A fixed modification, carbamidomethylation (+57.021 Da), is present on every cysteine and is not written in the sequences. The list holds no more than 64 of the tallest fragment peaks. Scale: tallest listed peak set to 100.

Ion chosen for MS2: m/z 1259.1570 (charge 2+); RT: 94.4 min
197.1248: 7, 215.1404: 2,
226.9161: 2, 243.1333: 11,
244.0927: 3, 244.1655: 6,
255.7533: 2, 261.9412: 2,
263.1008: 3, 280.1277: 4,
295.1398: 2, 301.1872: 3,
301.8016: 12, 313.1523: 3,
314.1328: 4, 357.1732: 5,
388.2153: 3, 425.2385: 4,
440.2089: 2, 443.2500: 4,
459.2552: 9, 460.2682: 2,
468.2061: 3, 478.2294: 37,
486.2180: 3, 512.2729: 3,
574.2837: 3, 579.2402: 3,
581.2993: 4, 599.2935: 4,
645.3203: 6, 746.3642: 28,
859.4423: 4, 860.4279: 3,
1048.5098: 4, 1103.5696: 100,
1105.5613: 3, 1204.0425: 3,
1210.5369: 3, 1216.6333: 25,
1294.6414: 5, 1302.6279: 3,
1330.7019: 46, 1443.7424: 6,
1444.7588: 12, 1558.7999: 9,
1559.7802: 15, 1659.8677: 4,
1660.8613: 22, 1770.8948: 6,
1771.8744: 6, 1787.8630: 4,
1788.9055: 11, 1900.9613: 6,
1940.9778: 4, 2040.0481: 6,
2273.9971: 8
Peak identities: y11 (1103.5696), y13 (1330.7019), y8 (746.3642), y12 (1216.6333), b2 (243.1333), y5 (459.2552), y15 (1558.7999), y17-NH3 (1770.8948), y7 (645.3203), y2 (244.1655), b6-H2O (599.2935), y16 (1659.8677), y9 (859.4423), b4 (443.2500), b4-H2O (425.2385), y6 (574.2837), y4 (388.2153), y3 (301.1872), b5-H2O (512.2729), internal ASGP (313.1523), a2 (215.1404)
Candidates, best first:
#1 IELSSSLQTDINLPFITADASGPK: 0.99
Molecular formula: C111H181N27O39
Precursor mass error: -0.6 ppm
Backbone bonds with an ion: 15 of 23
From protein: Iron-sulfur cluster biogenesis chaperone, mitochondrial (SMACR_03781, A0A8S8ZHR6)
Protein positions: 309-332
Protein's organism: Sordaria macrospora
Residues the ladder does not order: I1-E2, L3-S4, S5-Q8, D10-I11, P14-F15, P23-K24

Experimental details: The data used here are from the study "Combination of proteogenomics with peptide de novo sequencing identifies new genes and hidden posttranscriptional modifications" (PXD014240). Sample organism: Sordaria macrospora. Conditions of this sample: strain: R19027 (wild type); genotype: wild type; genome: PRJNA391581; material: mycelium; time: 7 days; medium: BMM liquid medium; method: trypsin digestion, pH 8. Digestion of the proteins employed trypsin.